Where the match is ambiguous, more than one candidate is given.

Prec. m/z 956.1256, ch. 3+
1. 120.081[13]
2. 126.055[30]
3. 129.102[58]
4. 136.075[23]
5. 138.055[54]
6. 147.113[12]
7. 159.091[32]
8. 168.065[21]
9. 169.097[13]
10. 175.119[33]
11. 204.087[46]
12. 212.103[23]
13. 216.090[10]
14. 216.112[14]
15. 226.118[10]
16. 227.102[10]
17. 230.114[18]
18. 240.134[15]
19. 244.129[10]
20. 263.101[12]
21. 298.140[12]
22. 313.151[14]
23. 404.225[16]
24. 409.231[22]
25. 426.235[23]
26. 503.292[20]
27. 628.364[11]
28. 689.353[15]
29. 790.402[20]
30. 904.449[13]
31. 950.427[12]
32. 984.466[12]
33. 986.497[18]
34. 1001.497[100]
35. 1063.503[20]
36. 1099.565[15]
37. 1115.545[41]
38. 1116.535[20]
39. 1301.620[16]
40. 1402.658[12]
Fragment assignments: y1 at 175.12, y3 at 404.23, y4 at 503.29, y6 at 689.35, y7 at 790.40, y8 at 904.45, y9 at 1001.50, y10 at 1115.55, y11 at 1301.62, y12 at 1402.66, b10 at 950.43, b11 at 1063.50, y9-NH3 at 984.47, b2-NH3 at 226.12, int NP at 212.10, int TQ at 230.11, int PNT at 313.15, immonium Y at 136.08, immonium W at 159.09
Putative peptide: KNQYGGTSGGLTQTATWNPNTGEVTQR 0.90
Mods: none
Calculated mass: 2865.3642 Da
Precursor mass error: -3.2 ppm
Explained intensity: 51%
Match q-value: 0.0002
From protein: Galactose oxidase (ALT_3262, A0AAN4PGI6)
Residues: 246-272
Precursor neutral mass: 2865.355 Da
Residues the ladder does not order: K1-G10, T12-A15, G22-E23, T25-Q26

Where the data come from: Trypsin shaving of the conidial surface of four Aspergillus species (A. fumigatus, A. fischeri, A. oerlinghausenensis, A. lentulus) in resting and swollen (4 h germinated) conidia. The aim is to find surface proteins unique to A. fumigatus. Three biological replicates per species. Proteolysis was carried out with trypsin. The mass spectrometer was Q Exactive HF.